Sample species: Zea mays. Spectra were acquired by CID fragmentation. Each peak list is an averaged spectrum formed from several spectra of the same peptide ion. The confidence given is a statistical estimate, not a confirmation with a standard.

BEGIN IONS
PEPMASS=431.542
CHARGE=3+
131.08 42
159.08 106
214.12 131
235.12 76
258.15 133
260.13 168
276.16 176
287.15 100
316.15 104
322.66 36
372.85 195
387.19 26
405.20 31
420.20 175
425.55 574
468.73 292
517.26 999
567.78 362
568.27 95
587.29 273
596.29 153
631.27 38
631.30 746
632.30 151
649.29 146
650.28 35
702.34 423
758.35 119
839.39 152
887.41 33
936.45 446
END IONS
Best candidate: TGTPPHAPEEEK
P(correct): 0.99
Modifications: none
Residues the ladder does not order: P8-E9, E11-K12
What each peak is: 131.08 is a2+ | 159.08 is b2+ | 235.12 is int(PH) | 258.15 is y2-H2O+ | 260.13 is b3+ | 276.16 is y2+ | 287.15 is b6-H2O++ | 316.15 is y5++ | 322.66 is b7-H2O++ | 387.19 is y3-H2O+ | 405.20 is y3+ | 420.20 is y7++ | 425.55 is prec-H2O+++ | 468.73 is y8++ | 517.26 is y9++ | 567.78 is y10++ | 587.29 is y11-H2O++ | 596.29 is y11++ | 631.30 is y5+ | 632.30 is y5+ iso1 | 702.34 is y6+ | 839.39 is y7+ | 936.45 is y8+